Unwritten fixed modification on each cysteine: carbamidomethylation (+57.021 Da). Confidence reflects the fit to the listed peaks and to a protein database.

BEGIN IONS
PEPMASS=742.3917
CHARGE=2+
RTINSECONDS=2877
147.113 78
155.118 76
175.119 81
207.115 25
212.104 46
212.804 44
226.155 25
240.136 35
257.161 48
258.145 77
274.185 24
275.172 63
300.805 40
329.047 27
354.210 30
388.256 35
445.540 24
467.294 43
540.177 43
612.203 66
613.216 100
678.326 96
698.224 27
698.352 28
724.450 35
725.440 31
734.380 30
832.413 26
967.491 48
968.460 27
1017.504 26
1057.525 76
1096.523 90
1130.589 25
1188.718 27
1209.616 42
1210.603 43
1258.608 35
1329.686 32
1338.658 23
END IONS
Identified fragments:
- y1, 147.113
- y2, 275.172
- y3, 388.256
- y8, 1017.504
- y9, 1130.589
- y10, 1258.608
- y11, 1329.686
- b1, 155.118
- b2, 226.155
- b3, 354.210
- b4, 467.294
- b8, 967.491
- b9, 1096.523
- b10, 1209.616
- y2-18, 257.161
- y2-17, 258.145
Suggested sequence: (+26)-KAQLQNEEELQK (high)
PTMs: an acetaldehyde adduct on the N-terminus; Precursor mass error: +0.7 ppm; Intensity explained: 43%; Cleavages seen: 8 of 11; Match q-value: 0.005; Observed mass: 1482.769 Da; Residues whose order the peaks leave open: Q5-E8

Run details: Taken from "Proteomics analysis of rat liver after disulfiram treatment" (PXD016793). Source organism: Rattus norvegicus. The sample: strain: Sprague-Dawley; material: liver; treatment: disulfiram; dose: 100 mg/kg body weight; medium: standard diet; time: 12 weeks. The protease here was trypsin. The spectra come from Q Exactive, and fragmentation was by HCD.